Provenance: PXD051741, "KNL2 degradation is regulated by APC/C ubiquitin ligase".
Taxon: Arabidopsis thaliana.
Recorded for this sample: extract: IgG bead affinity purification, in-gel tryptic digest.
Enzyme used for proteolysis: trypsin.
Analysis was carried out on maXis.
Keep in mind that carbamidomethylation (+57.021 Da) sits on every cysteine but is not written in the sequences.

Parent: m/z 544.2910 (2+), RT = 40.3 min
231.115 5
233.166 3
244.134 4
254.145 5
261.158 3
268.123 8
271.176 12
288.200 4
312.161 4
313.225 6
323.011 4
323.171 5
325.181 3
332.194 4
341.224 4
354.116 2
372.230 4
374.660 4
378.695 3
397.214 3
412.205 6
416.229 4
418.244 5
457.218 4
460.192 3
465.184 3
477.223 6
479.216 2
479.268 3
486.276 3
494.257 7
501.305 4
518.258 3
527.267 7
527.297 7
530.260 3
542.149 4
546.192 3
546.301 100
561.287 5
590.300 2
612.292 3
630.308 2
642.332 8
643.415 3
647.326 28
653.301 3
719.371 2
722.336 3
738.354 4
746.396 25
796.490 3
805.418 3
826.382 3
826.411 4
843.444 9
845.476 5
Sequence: IMPVGINMGR
P(correct): 0.99
PTMs: none; Calculated mass: 1086.5678 Da; Share of listed intensity explained: 20%; Backbone bonds with an ion: 5 of 9; Source protein: Probable alpha,alpha-trehalose-phosphate synthase [UDP-forming] 7 (TPS7, Q9LMI0); Position in protein: 299-308; Observed mass: 1086.567 Da; Order not fixed by the main ion series: I1-M2, N7-R10
Fragment ions:
460.192,y4-NH3
477.223,y4
590.300,y5
630.308,y6-NH3
647.326,y6
746.396,y7
826.411,y8-NH3
843.444,y8